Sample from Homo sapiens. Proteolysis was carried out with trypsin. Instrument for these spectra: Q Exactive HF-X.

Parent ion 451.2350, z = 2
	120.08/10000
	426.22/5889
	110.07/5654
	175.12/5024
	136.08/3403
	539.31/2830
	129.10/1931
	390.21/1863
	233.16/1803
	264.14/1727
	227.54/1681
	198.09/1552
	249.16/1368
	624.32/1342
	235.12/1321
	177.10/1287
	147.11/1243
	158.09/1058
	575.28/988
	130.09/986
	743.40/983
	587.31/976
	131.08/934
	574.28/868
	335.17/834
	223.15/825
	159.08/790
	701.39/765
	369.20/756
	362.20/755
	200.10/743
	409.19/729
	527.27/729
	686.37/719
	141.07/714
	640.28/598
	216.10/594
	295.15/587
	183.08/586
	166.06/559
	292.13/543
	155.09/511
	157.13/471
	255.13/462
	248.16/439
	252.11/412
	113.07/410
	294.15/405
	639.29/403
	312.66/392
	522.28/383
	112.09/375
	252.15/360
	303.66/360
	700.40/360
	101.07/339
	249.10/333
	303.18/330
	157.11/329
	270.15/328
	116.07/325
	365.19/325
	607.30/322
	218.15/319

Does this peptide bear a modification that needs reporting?
No.

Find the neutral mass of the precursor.
It comes to 900.455 Da, via (m/z − 1.00728) × 2.

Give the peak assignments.
mz,ion
110.07,immonium H
112.09,immonium R-NH3
120.08,immonium F
131.08,a2
141.07,b2-H2O
157.11,y1-H2O
158.09,y1-NH3
159.08,b2
175.12,y1
198.09,b3-H2O
216.10,b3
252.11,int. GGH
270.15,y5^2
292.13,int. SGF
295.15,y2-NH3
335.17,y6-NH3^2
365.19,int. IGGH
369.20,y3
409.19,y4-NH3
426.22,y4
522.28,y5-NH3
539.31,y5
686.37,y6
743.40,y7

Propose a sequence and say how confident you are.
ASGFIGGHR
Confidence: firm

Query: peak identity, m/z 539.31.
The identity of the m/z 539.31 peak is y5: the last 5 residues (IGGHR), charge 1+.